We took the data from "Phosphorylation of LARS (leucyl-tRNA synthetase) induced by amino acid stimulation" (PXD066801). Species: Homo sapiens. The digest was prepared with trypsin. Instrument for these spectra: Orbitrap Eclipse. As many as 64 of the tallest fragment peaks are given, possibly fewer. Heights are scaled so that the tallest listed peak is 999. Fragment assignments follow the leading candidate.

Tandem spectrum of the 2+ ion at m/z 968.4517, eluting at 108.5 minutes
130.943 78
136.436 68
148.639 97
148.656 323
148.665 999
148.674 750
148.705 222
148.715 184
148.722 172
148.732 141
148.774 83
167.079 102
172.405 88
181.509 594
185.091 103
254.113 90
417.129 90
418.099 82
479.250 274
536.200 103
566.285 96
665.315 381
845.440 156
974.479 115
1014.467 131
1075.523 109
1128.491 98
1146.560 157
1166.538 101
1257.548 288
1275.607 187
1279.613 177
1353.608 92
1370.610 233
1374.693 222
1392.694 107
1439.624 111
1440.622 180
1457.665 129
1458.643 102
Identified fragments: 479.250 (y4) | 566.285 (y5 +S) | 1014.467 (b8) | 1128.491 (b9 +N) | 1257.548 (b10 +E) | 1370.610 (b11 +I) | 1457.665 (b12 +S) | 1275.607 (y11-H2O) | 1353.608 (b11-NH3) | 1439.624 (b12-H2O) | 1440.622 (b12-NH3)
What it could be:
1. DLYNHLEENEISPSLY | probable, 85%
Mods: none | Chemical formula: C86H126N20O31 | Theoretical neutral mass: 1934.8898 Da | Intensity explained: 23% | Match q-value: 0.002 | Protein: TBC1 domain family member 4 (TBC1D4, O60343) | Location: 1068-1083 | Protein's organism: Homo sapiens